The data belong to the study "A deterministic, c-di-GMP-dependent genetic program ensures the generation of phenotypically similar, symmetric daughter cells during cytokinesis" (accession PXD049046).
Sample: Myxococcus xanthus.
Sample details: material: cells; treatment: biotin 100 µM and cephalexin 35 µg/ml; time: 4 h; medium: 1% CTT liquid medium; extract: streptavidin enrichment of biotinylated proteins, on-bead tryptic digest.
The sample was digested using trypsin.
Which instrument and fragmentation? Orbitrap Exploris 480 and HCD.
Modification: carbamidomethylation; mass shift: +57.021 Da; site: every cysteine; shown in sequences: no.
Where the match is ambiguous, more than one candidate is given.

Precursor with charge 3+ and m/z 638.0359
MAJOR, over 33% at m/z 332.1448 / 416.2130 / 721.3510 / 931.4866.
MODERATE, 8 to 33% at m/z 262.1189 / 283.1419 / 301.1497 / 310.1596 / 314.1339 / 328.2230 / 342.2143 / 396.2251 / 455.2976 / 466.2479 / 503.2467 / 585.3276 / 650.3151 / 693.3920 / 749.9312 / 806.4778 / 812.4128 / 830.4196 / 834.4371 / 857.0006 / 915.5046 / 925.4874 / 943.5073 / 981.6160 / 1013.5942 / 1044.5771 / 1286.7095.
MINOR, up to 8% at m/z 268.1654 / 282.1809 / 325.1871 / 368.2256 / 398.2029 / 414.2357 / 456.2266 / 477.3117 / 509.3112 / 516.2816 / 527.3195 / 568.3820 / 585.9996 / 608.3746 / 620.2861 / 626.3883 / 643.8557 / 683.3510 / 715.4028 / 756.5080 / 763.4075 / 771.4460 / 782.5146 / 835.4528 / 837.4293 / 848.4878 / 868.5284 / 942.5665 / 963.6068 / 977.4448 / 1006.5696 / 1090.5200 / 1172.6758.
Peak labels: {"416.2130": "y4", "503.2467": "y5", "650.3151": "y6", "721.3510": "y7", "834.4371": "y8", "931.4866": "y9", "466.2479": "y9(2+)", "1044.5771": "y10", "1172.6758": "y11", "1286.7095": "y12", "643.8557": "y12(2+)", "693.3920": "y13(2+)", "749.9312": "y14(2+)", "806.4778": "y15(2+)", "857.0006": "y16(2+)", "301.1497": "b3", "414.2357": "b4", "527.3195": "b5", "626.3883": "b6", "868.5284": "b8", "981.6160": "b9", "398.2029": "y4-18", "848.4878": "y16-17(2+)", "283.1419": "b3-18", "396.2251": "b4-18", "509.3112": "b5-18", "608.3746": "b6-18", "963.6068": "b9-18", "282.1809": "internal-PIA", "328.2230": "internal-TLL", "342.2143": "internal-VNK", "455.2976": "internal-LVNK", "516.2816": "internal-PIAFS"}
Call: AQTLLVNKLPIAFSPDGK, probability 99%
Chemical formula: C88H146N22O25
Theoretical neutral mass: 1911.0829 Da
Explained intensity: 58%
Bond coverage: 13 of 17
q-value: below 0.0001
Species: Myxococcus xanthus
Order not fixed by the main ion series: A1-Q2, P15-K18